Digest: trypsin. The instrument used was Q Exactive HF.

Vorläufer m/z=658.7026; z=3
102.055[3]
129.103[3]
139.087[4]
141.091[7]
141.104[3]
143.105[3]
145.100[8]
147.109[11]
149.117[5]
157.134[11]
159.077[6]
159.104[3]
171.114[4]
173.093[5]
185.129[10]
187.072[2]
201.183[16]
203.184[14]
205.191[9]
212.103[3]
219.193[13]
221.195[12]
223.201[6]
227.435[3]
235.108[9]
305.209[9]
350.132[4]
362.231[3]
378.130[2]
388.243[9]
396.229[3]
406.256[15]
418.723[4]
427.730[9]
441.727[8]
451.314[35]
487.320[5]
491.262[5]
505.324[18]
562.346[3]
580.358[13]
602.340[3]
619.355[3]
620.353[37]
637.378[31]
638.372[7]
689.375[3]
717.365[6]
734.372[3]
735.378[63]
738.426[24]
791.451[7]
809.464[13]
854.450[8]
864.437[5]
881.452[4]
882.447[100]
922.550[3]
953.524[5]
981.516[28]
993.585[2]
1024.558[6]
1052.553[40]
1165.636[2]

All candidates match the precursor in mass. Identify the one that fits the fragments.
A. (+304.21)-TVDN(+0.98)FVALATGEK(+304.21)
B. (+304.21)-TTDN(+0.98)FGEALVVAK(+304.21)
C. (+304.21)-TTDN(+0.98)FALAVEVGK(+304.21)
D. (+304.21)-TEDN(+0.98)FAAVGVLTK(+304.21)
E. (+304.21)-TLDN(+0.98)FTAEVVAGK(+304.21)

Selected: A, (+304.21)-TVDN(+0.98)FVALATGEK(+304.21). Number of matched b and y ions: 15 for A, 2 for B, 2 for C, 2 for D and 2 for E.

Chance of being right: 0.99
Annotated peaks:
y1: 451.31
y2: 580.36
y3: 637.38
y4: 738.43
y5: 809.46
y6: 922.55
y7: 993.59
b1: 406.26
b2: 505.32
b3: 620.35
b4: 735.38
b5: 882.45
b6: 981.52
b7: 1052.55
b8: 1165.64
y2-H2O: 562.35
y5-H2O: 791.45
y5-H2O++: 396.23
b2-H2O: 487.32
b3-H2O: 602.34
b4-H2O: 717.37
b5-H2O: 864.44
a5: 854.45
a6: 953.52
a7: 1024.56
int AL-CO: 157.13
int TG: 159.08
int AT: 173.09
int AL: 185.13
int GE: 187.07
int DN(+0.98)F: 378.13
E immonium: 102.06
intact tag: 305.21